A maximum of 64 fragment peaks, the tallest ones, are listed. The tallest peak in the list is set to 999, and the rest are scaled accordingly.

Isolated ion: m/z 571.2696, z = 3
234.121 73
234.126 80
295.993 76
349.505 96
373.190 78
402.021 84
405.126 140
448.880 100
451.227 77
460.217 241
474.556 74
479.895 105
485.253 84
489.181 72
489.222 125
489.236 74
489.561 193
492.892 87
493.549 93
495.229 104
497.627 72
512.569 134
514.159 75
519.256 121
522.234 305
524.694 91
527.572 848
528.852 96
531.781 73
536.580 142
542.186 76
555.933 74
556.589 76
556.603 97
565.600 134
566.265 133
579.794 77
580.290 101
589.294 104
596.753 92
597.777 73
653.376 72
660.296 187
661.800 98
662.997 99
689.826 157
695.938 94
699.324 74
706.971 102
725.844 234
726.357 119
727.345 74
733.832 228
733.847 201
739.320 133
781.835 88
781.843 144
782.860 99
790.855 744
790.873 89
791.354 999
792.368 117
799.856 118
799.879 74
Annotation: y9²⁺ (495.229); y12²⁺ (661.800); y13²⁺ (725.844); b4 (519.256); b12²⁺ (689.826); b14²⁺ (790.855); y14-NH3²⁺ (790.873); b3-NH3 (373.190); b7-H2O (792.368); b10-H2O²⁺ (579.794); b10-NH3²⁺ (580.290); b14-H2O²⁺ (781.843); a2 (234.126); precursor-NH3³⁺ (565.600); internal SDSD (405.126); b14²⁺ M+1 (791.354)
Leading candidate: NFKEFGSKTHSDSDI (confidence 90%)
Molecular formula: C74H110N20O27
Mass error: +1.2 ppm
Share of listed intensity explained: 36%
Bond coverage: 6 of 14
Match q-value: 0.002
Neutral mass: 1710.787 Da
Residues whose order the peaks leave open: N1-F2, F5-G6, S7-D12, S13-D14

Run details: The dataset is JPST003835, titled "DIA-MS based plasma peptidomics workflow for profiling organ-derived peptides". Sample from Mus musculus. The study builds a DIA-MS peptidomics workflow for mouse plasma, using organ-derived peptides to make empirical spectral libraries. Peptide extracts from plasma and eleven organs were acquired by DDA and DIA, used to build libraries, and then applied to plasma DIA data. Sample conditions: material: plasma; extract: endogenous peptide extract. Prep note: protease digestion skipped. Instrument = timsTOF HT.